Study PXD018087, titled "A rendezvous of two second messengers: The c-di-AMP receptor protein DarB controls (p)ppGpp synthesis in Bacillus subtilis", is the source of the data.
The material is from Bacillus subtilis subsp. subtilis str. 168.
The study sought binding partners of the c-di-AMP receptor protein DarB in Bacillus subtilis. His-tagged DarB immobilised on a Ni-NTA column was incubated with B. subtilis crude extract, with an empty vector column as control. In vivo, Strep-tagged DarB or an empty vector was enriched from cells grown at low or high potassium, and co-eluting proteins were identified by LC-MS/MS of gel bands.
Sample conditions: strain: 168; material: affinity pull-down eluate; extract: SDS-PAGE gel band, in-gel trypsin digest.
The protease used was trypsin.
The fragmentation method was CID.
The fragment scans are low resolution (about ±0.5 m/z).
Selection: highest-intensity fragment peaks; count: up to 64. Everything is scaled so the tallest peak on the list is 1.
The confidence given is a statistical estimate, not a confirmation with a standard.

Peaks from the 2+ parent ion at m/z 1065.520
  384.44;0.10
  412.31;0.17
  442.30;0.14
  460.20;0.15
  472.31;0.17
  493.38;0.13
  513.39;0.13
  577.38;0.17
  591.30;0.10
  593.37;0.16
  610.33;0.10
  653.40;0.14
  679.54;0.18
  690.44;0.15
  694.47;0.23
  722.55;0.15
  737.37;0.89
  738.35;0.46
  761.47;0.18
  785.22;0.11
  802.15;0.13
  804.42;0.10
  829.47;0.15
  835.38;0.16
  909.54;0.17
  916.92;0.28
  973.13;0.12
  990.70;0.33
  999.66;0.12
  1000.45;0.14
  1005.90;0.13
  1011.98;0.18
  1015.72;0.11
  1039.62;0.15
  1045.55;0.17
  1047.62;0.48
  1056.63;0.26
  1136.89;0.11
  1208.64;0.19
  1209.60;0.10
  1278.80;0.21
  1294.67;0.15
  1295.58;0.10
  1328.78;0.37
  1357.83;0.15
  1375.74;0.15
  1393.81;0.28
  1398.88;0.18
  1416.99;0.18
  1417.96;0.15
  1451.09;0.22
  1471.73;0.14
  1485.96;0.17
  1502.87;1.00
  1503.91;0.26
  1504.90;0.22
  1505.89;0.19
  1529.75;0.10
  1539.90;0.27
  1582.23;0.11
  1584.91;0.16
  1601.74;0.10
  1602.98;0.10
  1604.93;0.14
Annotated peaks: 412.31: b5-H2O | 493.38: y4-H2O | 610.33: b7-H2O | 737.37: y6 | 738.35: y6 13C | 1056.63: precursor-H2O(2+) | 1294.67: b13 | 1295.58: b13 13C | 1328.78: y11 | 1375.74: b14-H2O | 1393.81: b14 | 1502.87: y13 | 1503.91: y13 13C | 1584.91: y14-NH3 | 1601.74: y14 or b16-H2O
Match: SVAGDVVSSTFDEVPENHIK
Assignment confidence: 90%
Modifications: none; Molecular formula: C92H144N24O34; Calculated monoisotopic mass: 2129.0277 Da; Share of listed intensity explained: 36%; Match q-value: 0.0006; Source protein: Transcription termination factor Rho (rho, Q03222); Position in protein: 221-240; Protein's organism: Bacillus subtilis